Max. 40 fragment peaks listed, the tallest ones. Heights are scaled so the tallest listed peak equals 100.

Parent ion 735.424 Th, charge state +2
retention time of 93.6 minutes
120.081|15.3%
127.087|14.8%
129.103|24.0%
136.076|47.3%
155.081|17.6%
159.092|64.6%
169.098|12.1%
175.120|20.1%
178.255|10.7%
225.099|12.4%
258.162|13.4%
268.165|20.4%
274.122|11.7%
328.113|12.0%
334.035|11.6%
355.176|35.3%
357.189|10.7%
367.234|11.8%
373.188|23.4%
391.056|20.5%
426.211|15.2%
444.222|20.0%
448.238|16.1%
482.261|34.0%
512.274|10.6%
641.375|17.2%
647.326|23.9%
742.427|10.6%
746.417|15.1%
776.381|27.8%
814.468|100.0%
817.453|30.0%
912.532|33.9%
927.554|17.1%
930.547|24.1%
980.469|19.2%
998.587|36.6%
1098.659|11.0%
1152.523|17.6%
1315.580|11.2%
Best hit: VSWVAIPAVVDVSK, 90%
Mods: none; Elemental formula: C69H112N16O19; Monoisotopic mass: 1468.8290 Da; Explained intensity: 46%; Bond coverage: 5 of 13; Protein match: Ig-like, group 2 (Moth_1459, Q2RIH0); Order taken from the database: V1-W3, P7-V10, D11-K14
Identified fragments: y1-H2O (129.103), imm W (159.092), b2-H2O (169.098), PAV internal (268.165), b3-H2O (355.176), PAVV internal (367.234), b3 (373.188), SWVA internal (444.222), y4 (448.238), PAVVD internal (482.261), y8 (814.468), y9 (927.554), y10 (998.587)

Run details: The sample under study is from Moorella thermoacetica ATCC 39073. Sample details: strain: ATCC 39073. Digestion protease: trypsin. Fragmentation by HCD; spectra measured on Orbitrap Fusion Lumos.